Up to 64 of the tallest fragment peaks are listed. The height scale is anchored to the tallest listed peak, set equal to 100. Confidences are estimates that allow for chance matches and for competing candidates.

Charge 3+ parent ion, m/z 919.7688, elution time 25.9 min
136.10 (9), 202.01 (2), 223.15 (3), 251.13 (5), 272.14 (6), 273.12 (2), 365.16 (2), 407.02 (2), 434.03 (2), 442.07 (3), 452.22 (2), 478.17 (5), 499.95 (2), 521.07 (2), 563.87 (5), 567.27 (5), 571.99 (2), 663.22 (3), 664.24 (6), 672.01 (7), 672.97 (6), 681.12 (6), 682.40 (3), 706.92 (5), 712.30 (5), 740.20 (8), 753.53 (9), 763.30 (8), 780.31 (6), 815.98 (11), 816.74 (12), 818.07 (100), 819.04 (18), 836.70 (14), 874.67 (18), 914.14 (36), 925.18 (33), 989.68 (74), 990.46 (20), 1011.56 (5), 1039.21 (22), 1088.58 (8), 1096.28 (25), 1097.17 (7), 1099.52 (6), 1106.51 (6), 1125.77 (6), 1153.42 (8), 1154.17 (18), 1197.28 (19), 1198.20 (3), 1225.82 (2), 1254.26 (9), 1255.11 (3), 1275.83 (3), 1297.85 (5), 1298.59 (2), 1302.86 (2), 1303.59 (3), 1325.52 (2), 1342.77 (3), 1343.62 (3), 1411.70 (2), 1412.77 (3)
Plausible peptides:
1) YSNSDNVETIPNSGHMEEPRKPQK: firm, 99%
PTMs: none
Matched intensity: 67%
Cleavages seen: 13 of 23
Source protein: Metabotropic glycine receptor (Gpr158, Q8C419)
Species: Mus musculus
Precursor neutral mass: 2756.285 Da
Fragment assignments:
| m/z | ion |
|---|---|
| 753.53 | y6 |
| 1011.56 | y8 |
| 571.99 | y9^2 |
| 712.30 | y12^2 |
| 818.07 | y14^2 |
| 874.67 | y15^2 |
| 925.18 | y16^2 |
| 989.68 | y17^2 |
| 1039.21 | y18^2 |
| 1096.28 | y19^2 |
| 1197.28 | y21^2 |
| 1254.26 | y22^2 |
| 836.70 | y22^3 |
| 251.13 | b2 |
| 365.16 | b3 |
| 452.22 | b4 |
| 567.27 | b5 |
| 681.12 | b6 |
| 780.31 | b7 |
| 663.22 | b6-18 |
| 664.24 | b6-17 |
| 763.30 | b7-17 |
| 1106.51 | b10-17 |
| 223.15 | a2 |
| 914.14 | precursor-18^3 |
| 136.10 | Imm-Y |

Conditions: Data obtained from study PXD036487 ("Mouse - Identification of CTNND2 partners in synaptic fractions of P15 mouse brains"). Taxon: Mus musculus. The peptides come from proteins digested with trypsin. Instrument and fragmentation method: Orbitrap Fusion, HCD. Fragment masses are of low resolution, good to about 0.5 m/z.